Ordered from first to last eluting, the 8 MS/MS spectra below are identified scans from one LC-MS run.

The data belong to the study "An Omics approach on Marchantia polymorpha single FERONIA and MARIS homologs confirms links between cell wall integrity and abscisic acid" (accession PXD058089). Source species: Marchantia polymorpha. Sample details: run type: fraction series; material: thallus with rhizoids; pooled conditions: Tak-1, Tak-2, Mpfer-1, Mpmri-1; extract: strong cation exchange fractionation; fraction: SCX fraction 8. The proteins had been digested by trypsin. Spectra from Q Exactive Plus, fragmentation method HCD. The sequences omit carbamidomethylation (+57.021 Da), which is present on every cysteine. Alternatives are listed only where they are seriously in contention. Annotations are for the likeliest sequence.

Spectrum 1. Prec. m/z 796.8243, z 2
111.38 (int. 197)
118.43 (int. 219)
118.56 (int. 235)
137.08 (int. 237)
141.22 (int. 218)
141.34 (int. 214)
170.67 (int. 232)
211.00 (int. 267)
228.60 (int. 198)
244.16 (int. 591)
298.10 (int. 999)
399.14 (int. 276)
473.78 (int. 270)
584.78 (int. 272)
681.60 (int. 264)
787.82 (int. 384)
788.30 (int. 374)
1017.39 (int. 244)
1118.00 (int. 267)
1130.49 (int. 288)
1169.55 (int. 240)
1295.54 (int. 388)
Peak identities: 298.10 -> b2; 244.16 -> y2; 1295.54 -> y11; 787.82 -> prec-H2O++; 788.30 -> prec-NH3++; 399.14 -> b3
Potential peptides:
  CHTIM(+15.99)NCANACPK (90%)
Elemental formula: C61H101N21O21S4; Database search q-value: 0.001

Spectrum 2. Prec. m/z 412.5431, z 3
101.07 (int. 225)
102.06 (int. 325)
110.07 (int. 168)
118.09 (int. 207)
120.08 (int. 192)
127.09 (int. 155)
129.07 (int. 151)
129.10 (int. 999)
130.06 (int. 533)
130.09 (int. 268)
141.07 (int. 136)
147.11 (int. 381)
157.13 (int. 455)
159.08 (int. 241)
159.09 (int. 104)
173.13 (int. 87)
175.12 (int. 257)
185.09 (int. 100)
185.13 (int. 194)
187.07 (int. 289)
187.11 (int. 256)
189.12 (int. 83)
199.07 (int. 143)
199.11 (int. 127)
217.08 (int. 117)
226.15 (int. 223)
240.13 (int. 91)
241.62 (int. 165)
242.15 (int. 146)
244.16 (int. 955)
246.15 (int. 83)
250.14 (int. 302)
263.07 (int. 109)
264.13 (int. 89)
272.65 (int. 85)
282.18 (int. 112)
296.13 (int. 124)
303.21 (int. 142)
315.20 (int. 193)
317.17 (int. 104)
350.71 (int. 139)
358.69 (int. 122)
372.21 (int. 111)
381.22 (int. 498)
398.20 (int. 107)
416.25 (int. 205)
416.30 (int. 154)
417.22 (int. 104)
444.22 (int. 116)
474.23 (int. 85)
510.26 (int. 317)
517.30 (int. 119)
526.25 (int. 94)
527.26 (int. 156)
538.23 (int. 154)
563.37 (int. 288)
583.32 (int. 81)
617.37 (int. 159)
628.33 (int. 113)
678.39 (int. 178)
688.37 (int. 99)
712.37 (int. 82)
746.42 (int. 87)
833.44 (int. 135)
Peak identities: 129.10 -> y1-H2O; 244.16 -> y2; 147.11 -> y1; 102.06 -> imm. E; 130.09 -> y1-NH3; 101.07 -> imm. Q; 226.15 -> y2-H2O; 416.25 -> y4; 315.20 -> y3; 527.26 -> b4-CH4SO; 296.13 -> b4++; 517.30 -> y5; 444.22 -> b3; 628.33 -> y6-NH3; 159.09 -> imm. W; 240.13 -> b2-H2O
Potential peptides:
  KEWM(+15.99)QTTAPK (99%)
Elemental formula: C54H86N14O17S; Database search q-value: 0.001

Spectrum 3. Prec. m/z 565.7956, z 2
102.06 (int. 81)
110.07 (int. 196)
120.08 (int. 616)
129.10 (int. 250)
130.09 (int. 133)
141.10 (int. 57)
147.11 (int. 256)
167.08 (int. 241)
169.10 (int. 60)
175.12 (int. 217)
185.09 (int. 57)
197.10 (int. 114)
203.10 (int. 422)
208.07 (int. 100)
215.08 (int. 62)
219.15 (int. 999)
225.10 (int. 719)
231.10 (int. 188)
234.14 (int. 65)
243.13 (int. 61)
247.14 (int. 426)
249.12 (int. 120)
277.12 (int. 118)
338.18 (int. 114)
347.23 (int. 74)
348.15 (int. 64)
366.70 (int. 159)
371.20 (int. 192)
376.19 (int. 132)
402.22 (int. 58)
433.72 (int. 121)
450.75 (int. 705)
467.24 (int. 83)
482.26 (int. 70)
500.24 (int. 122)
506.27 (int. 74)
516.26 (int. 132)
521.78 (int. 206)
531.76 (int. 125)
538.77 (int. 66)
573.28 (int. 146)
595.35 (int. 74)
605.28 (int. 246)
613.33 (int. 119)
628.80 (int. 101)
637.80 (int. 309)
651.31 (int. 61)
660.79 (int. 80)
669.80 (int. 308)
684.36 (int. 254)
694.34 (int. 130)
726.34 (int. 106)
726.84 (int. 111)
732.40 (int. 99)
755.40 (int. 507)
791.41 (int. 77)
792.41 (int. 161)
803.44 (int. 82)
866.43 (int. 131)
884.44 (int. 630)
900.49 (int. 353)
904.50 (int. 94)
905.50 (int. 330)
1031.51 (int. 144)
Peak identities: 219.15 -> a2; 225.10 -> internal HS; 884.44 -> y8; 120.08 -> imm. F; 755.40 -> y7; 247.14 -> b2; 147.11 -> y1; 684.36 -> y6; 129.10 -> y1-H2O; 110.07 -> imm. H; 371.20 -> y3; 1031.51 -> y9; 130.09 -> y1-NH3; 376.19 -> b3; 516.26 -> y9++; 866.43 -> y8-H2O; 500.24 -> y4; 433.72 -> y8-H2O++; 249.12 -> internal FE-CO; 613.33 -> y5; 277.12 -> internal FE; 197.10 -> internal HS-CO; 102.06 -> imm. E; 234.14 -> y2; 348.15 -> internal FEA; 243.13 -> internal LE
Potential peptides:
  VFEAALEHSK (99%)
Elemental formula: C51H79N13O16; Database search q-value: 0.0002

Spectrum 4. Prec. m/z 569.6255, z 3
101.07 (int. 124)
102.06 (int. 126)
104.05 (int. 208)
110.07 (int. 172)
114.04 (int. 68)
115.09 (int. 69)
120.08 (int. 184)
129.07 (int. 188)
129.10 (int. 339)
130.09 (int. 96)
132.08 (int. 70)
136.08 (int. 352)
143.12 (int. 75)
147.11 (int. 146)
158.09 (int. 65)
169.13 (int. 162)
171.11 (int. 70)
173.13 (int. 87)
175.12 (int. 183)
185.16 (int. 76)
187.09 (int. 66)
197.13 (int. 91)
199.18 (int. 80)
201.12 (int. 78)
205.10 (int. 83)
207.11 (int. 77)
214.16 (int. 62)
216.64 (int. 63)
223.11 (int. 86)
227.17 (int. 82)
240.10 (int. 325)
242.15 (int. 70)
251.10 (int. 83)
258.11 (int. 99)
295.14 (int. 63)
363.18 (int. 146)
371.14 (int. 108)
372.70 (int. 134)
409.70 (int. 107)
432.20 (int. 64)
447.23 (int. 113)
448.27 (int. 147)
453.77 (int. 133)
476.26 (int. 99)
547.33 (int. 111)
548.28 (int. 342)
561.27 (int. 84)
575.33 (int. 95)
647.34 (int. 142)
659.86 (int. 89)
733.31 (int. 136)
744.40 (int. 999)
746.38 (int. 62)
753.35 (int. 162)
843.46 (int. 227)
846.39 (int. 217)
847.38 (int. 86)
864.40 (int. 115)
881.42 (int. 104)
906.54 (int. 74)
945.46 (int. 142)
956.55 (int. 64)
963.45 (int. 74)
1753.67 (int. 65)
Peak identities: 744.40 -> y7; 548.28 -> y5; 240.10 -> b2-H2O; 843.46 -> y8; 846.39 -> b7-H2O; 104.05 -> imm. M; 175.12 -> y1; 110.07 -> imm. H; 169.13 -> internal VP-CO; 363.18 -> internal PQH; 647.34 -> y6; 945.46 -> b8-H2O; 733.31 -> b6-H2O; 372.70 -> y7++; 102.06 -> a1; 101.07 -> imm. Q; 864.40 -> b7; 447.23 -> y4; 371.14 -> b3-H2O; 258.11 -> b2; 575.33 -> internal PQHIV; 197.13 -> internal VP; 659.86 -> y12++; 173.13 -> internal VT-CO; 201.12 -> internal VT; 158.09 -> y1-NH3; 956.55 -> y9
Potential peptides:
  EQMPQHIVPVTSQGR (99%)
Elemental formula: C72H119N23O23S; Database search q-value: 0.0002

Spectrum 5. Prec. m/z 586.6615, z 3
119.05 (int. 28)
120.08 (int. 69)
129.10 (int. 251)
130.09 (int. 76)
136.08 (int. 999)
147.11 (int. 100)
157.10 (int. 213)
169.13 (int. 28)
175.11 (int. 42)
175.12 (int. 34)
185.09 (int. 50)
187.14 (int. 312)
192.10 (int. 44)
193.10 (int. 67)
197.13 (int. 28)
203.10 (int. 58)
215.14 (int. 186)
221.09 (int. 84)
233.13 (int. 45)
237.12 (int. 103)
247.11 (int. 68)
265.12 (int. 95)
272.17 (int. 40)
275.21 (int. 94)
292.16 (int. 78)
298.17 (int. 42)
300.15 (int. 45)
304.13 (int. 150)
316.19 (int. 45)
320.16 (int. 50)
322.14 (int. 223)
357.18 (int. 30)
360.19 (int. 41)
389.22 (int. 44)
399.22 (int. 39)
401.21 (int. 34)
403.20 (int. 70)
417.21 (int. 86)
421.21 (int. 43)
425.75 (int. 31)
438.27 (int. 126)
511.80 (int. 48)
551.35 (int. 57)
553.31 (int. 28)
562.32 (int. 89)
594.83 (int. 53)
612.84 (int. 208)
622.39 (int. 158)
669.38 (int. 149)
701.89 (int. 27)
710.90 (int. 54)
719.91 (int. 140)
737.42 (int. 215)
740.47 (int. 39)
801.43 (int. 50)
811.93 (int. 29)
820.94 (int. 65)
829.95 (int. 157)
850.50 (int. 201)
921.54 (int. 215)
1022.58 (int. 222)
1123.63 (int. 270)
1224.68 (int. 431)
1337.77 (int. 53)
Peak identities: 136.08 -> imm. Y; 1224.68 -> y11; 187.14 -> internal TI-CO; 1123.63 -> y10; 129.10 -> a2; 322.14 -> internal GYT; 1022.58 -> y9; 921.54 -> y8; 737.42 -> y6; 157.10 -> b2; 612.84 -> y11++; 850.50 -> y7; 215.14 -> internal TI; 622.39 -> y5; 829.95 -> y15++; 304.13 -> internal GYT-H2O; 669.38 -> y12++; 719.91 -> y13++; 438.27 -> y3; 237.12 -> internal YT-CO; 147.11 -> y1; 265.12 -> internal YT; 275.21 -> y2; 562.32 -> y10++; 221.09 -> internal GY; 292.16 -> a3; 130.09 -> y1-NH3; 403.20 -> b4-H2O; 247.11 -> internal YT-H2O; 193.10 -> internal GY-CO; 820.94 -> y15-H2O++; 203.10 -> internal TT; 551.35 -> y4; 710.90 -> y13-H2O++; 1337.77 -> y12; 185.09 -> internal TT-H2O; 801.43 -> y14++; 320.16 -> b3; 511.80 -> y9++; 300.15 -> internal ALD; 316.19 -> internal TIT; 421.21 -> b4; 175.11 -> internal TT-CO; 298.17 -> internal TIT-H2O; 425.75 -> y7++; 197.13 -> internal TI-H2O; 553.31 -> y10-H2O++
Potential peptides:
  VGYTITTTALDALYKK (99%)
Elemental formula: C81H132N18O25; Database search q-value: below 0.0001

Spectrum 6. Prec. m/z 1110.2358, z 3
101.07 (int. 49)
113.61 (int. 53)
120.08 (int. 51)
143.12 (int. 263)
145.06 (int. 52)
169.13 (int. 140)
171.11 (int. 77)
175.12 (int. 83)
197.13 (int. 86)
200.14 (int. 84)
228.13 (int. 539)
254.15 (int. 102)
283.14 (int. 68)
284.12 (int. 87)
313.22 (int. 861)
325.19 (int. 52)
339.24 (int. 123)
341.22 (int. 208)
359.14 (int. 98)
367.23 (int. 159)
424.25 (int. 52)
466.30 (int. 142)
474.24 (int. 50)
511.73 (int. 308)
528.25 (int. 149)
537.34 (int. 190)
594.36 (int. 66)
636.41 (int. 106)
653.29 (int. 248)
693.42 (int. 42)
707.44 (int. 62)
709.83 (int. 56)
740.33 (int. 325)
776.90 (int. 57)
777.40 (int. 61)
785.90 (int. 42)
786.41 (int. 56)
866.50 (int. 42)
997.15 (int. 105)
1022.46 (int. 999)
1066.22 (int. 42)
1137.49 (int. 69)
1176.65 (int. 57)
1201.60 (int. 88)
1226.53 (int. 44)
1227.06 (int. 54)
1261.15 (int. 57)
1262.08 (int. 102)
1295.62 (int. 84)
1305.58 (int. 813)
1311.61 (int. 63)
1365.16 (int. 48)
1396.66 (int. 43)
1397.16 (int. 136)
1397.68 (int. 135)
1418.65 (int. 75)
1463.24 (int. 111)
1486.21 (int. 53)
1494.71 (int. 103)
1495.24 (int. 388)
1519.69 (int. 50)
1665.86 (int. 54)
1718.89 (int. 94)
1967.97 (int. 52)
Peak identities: 1022.46 -> y9; 313.22 -> a4; 1305.58 -> y12; 228.13 -> b3; 740.33 -> y6; 511.73 -> y9++; 143.12 -> a2; 653.29 -> y12++; 341.22 -> b4; 537.34 -> b6; 367.23 -> internal GIPV; 528.25 -> y4; 466.30 -> internal PVGIV; 169.13 -> internal PV-CO; 1397.16 -> y26++ M+1; 1262.08 -> y23++; 254.15 -> internal PVG; 284.12 -> internal PAD; 197.13 -> internal PV; 200.14 -> a3; 175.12 -> y1; 171.11 -> b2; 1137.49 -> y10; 283.14 -> internal PGQ; 594.36 -> b7; 707.44 -> b8; 709.83 -> y13++; 325.19 -> internal GGIP; 101.07 -> imm. Q; 1396.66 -> y26++
Potential peptides:
  LGGIPVGIVAVETQTVM(+15.99)QTIPADPGQPDSHER (90%)
Elemental formula: C143H234N40O49S; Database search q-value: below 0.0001

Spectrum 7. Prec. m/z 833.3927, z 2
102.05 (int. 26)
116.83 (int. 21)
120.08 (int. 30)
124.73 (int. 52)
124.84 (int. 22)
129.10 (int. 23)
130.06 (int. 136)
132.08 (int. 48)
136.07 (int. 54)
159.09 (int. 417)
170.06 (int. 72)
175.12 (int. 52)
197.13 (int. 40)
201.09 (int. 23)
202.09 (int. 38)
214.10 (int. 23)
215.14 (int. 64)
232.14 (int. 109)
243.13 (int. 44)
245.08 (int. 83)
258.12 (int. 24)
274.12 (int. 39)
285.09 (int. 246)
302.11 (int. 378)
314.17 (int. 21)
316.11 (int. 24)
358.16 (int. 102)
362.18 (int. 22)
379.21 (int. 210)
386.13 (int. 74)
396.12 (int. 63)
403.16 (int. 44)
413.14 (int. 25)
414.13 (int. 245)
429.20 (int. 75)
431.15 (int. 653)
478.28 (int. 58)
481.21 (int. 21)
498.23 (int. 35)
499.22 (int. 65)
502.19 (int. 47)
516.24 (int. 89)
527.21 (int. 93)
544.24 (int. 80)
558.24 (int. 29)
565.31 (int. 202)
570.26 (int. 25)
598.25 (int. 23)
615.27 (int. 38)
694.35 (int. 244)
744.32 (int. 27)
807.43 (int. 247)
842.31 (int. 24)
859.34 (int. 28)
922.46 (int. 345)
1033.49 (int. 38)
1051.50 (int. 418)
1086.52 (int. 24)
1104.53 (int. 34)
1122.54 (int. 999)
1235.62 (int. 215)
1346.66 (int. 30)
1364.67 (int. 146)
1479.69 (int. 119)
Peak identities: 1122.54 -> y10; 431.15 -> b3; 1051.50 -> y9; 159.09 -> imm. W; 302.11 -> b2; 922.46 -> y8; 807.43 -> y7; 694.35 -> y6; 1235.62 -> y11; 379.21 -> y3; 565.31 -> y5; 1364.67 -> y12; 1479.69 -> y13; 232.14 -> y2; 358.16 -> internal DEI; 516.24 -> a4; 245.08 -> internal DE; 544.24 -> b4; 429.20 -> internal DEIA; 215.14 -> internal EI-CO; 478.28 -> y4; 175.12 -> y1; 403.16 -> a3; 243.13 -> internal EI; 274.12 -> a2; 1033.49 -> y9-H2O; 615.27 -> b5; 1104.53 -> y10-H2O; 1346.66 -> y12-H2O; 120.08 -> imm. F; 859.34 -> b7; 744.32 -> b6; 102.05 -> imm. E; 413.14 -> b3-H2O; 316.11 -> internal AED; 201.09 -> internal AE; 362.18 -> y3-NH3; 314.17 -> internal EIA
Potential peptides:
  WDEIAEDIESVFGR (99%)
Elemental formula: C74H108N18O26; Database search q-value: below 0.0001

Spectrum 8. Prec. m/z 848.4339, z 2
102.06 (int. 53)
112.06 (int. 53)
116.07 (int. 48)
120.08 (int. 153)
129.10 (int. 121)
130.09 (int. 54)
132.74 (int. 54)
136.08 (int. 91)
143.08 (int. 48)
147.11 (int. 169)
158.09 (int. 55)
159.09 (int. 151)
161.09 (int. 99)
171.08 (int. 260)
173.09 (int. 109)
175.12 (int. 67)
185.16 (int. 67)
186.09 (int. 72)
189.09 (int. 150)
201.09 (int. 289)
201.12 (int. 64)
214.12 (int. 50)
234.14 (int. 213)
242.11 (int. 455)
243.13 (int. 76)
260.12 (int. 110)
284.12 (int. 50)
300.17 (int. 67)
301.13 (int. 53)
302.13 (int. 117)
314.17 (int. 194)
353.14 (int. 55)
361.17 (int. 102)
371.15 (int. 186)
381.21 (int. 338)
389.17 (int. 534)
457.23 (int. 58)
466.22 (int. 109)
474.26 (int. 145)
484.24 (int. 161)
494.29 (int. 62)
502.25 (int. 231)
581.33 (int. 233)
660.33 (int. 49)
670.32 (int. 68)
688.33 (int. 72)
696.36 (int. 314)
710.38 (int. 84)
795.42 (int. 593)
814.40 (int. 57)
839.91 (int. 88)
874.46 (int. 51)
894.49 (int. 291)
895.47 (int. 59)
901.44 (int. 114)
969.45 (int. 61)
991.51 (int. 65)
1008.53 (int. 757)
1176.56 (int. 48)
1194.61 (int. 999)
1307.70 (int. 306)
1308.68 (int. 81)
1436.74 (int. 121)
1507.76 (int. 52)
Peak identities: 1194.61 -> y10; 1008.53 -> y9; 795.42 -> y7; 389.17 -> b4; 242.11 -> b3-H2O; 381.21 -> y3; 696.36 -> y6; 1307.70 -> y11; 894.49 -> y8; 201.09 -> internal AE; 171.08 -> b2-H2O; 581.33 -> y5; 502.25 -> b5; 234.14 -> y2; 314.17 -> internal AEL; 371.15 -> b4-H2O; 147.11 -> y1; 484.24 -> b5-H2O; 120.08 -> imm. F; 159.09 -> imm. W; 189.09 -> b2; 474.26 -> a5; 1436.74 -> y12; 129.10 -> y1-H2O; 302.13 -> internal TAE; 901.44 -> b8; 260.12 -> b3; 173.09 -> internal TA; 361.17 -> a4; 161.09 -> a2; 839.91 -> prec-NH3++; 243.13 -> internal EL; 688.33 -> b6; 670.32 -> b6-H2O; 300.17 -> internal LW; 991.51 -> y9-NH3; 201.12 -> internal SI; 494.29 -> y4; 130.09 -> y1-NH3; 301.13 -> internal WN; 102.06 -> imm. E; 1507.76 -> y13; 214.12 -> internal NV; 284.12 -> internal TAE-H2O; 660.33 -> a6
Potential peptides:
  STAELWNVVDSIFSK (99%)
Elemental formula: C77H118N18O25; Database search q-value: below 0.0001